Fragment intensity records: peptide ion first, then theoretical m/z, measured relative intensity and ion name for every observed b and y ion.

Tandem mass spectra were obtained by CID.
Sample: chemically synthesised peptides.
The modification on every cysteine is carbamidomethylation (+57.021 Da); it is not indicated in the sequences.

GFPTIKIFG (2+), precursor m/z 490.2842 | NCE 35
205.097 : 20 b2
379.234 : 20 b7++
388.239 : 999 y7++
452.768 : 30 b8++
464.287 : 10 y4
678.419 : 20 y6
757.461 : 20 b7
775.471 : 80 y7

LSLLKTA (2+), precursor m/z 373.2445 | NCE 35
191.103 : 30 y2
201.123 : 539 b2
273.186 : 90 y5++
314.207 : 50 b3
316.703 : 10 y6++
319.198 : 120 y3
328.721 : 40 b6++
427.292 : 50 b4
432.282 : 300 y4
545.366 : 999 y5
555.386 : 30 b5
632.398 : 240 y6
656.434 : 40 b6

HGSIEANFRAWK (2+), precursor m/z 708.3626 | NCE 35
282.120 : 100 b3
298.145 : 10 b6++
333.192 : 50 y2
395.204 : 100 b4
404.229 : 70 y3
446.743 : 10 y7++
506.752 : 110 b9++
511.264 : 30 y8++
524.246 : 210 b5
542.270 : 140 b10++
560.330 : 80 y4
567.806 : 30 y9++
595.283 : 90 b6
611.322 : 130 y10++
635.310 : 999 b11++
639.833 : 709 y11++
821.442 : 160 y6
856.395 : 40 b8
892.479 : 390 y7
1012.496 : 90 b9
1021.521 : 400 y8
1083.533 : 70 b10
1134.605 : 230 y9
1221.637 : 360 y10
1269.612 : 50 b11
1278.659 : 230 y11